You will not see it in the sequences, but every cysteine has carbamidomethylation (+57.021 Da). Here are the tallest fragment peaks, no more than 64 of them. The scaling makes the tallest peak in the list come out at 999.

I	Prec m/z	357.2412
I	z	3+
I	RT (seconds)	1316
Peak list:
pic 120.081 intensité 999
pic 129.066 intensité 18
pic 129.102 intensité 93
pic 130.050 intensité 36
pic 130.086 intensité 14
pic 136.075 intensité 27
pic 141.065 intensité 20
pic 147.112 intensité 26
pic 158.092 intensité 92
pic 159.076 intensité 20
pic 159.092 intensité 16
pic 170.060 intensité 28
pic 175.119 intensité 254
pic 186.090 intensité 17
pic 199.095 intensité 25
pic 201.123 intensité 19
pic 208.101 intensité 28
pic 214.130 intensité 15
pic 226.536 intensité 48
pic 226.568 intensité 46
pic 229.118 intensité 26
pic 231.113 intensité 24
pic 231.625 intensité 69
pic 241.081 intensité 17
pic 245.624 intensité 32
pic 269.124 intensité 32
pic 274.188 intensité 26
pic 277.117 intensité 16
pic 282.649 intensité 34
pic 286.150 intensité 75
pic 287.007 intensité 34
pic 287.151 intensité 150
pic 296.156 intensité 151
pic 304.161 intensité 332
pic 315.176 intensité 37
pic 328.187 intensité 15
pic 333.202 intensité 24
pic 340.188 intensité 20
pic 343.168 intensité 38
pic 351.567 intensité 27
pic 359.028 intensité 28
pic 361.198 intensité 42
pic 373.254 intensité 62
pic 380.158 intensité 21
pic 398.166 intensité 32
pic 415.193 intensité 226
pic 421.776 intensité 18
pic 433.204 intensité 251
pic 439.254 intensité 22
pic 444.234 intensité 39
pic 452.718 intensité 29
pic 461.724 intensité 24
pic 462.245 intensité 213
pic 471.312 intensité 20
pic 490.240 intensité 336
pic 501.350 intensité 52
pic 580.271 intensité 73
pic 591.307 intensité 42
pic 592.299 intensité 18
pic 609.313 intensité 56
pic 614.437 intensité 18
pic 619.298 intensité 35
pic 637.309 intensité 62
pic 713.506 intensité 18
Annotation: 175.119 = y1; 274.188 = y2; 373.254 = y3; 501.350 = y4; 614.437 = y5; 713.506 = y6; 421.776 = y7^2; 471.312 = y8^2; 158.092 = y1-NH3; 340.188 = b3-NH3; 439.254 = b4-NH3; 351.567 = p-NH3^3
Leading candidate: KVEVIKVVR (90%)
Molecular formula: C49H92N14O12; Error: -0.1 ppm; Matched intensity: 13%; Bonds covered: 8 of 8; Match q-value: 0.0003; Protein match: Large ribosomal subunit protein bL12 (rplL, A0ABX5QTP8)
Probable co-eluting peptide: FRGEFEER (3+), giving 304.161 = y2; 361.198 = b3; 433.204 = y3; 490.240 = b4; 580.271 = y4; 637.309 = b5

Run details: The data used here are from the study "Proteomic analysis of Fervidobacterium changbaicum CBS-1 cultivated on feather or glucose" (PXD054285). The origin of the sample is Fervidobacterium changbaicum. Enzyme: trypsin. Instrument for these spectra: Orbitrap Exploris 480.